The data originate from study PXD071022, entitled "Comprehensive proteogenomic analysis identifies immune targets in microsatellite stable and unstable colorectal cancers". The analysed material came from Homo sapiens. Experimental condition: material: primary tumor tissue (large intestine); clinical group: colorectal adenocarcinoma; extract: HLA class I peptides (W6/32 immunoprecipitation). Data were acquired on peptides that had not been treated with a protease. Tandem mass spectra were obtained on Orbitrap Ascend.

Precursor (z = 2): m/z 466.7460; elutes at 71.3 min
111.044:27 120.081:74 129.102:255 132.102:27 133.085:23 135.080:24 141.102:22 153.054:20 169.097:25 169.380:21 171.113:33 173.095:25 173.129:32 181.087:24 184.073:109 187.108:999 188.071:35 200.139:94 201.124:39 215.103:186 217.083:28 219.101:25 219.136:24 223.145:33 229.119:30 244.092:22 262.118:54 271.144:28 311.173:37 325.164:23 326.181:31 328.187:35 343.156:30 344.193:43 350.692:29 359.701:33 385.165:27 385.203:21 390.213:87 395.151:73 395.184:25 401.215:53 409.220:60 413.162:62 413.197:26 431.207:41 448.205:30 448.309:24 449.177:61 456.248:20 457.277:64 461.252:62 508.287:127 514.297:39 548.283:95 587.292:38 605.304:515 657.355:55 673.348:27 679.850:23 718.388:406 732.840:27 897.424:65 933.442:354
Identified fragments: y2 at 262.118, y3 at 390.213, y4 at 461.252, y5 at 548.283, y6 at 605.304, y7 at 718.388, y7++ at 359.701, b2 at 215.103, b3 at 328.187, y6-H2O at 587.292, y7-H2O++ at 350.692, a2 at 187.108, LG internal at 171.113, AK internal at 200.139, GSAK internal at 344.193
Assignment: DVLGSAKGW 99%
Elemental formula: C42H65N11O13 | Error: +1.2 ppm | Intensity explained: 53% | Bond coverage: 6 of 8 | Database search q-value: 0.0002 | Observed mass: 931.477 Da | Order taken from the database: D1-V2, G8-W9